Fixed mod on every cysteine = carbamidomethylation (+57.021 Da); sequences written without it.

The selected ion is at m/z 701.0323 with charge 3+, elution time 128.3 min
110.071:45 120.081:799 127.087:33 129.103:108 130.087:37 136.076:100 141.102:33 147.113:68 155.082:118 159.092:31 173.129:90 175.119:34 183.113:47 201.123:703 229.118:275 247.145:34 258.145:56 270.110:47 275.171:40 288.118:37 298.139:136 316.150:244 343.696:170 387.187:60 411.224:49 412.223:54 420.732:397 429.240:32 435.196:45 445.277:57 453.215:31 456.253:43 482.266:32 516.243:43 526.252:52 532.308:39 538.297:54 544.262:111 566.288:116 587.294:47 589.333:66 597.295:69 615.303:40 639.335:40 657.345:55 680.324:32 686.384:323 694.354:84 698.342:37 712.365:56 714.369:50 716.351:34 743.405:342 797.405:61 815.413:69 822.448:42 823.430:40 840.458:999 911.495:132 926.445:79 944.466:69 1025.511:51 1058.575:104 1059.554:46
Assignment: N[Deamidated]LSLDIGTEVFAPGPGSGIQK
Assignment confidence: 0.99
Modified residues: deamidation on N1
Theoretical neutral mass: 2100.0739 Da
Explained intensity: 85%
Bonds covered: 18 of 20
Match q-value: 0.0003
Matched peaks: imm F = 120.081; int(PG-CO) = 127.087; y1-H2O = 129.103; y1-NH3 = 130.087; y1 = 147.113; int(PG) = 155.082; a2 = 201.123; b2 = 229.118; int(VF) = 247.145; y2-NH3 = 258.145; int(GTE-H2O) = 270.110; y2 = 275.171; int(GTE) = 288.118; b3-H2O = 298.139; b3 = 316.150; y7^2 = 343.696; int(DIGT) = 387.187; b4-H2O = 411.224; y9-NH3^2 = 412.223; y9^2 = 420.732; b4 = 429.240; y4 = 445.277; y10^2 = 456.253; b5-H2O = 526.252; y5 = 532.308; b5 = 544.262; y6 = 589.333; b6-H2O = 639.335; b6 = 657.345; y7 = 686.384; b7 = 714.369; y8 = 743.405; b8-H2O = 797.405; b8 = 815.413; y9-H2O = 822.448; y9-NH3 = 823.430; y9 = 840.458; y10 = 911.495; b9-H2O = 926.445; b9 = 944.466; b10-H2O = 1025.511; y11 = 1058.575

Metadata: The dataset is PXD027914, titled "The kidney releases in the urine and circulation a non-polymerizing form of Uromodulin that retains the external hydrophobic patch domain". Taxon: Homo sapiens. Conditions of this sample: material: urine; method: Orbitrap Exploris 480, FAIMS 3 compensation voltages, 180 min gradient. Proteins were cut into peptides with trypsin. Peptides were fragmented with HCD.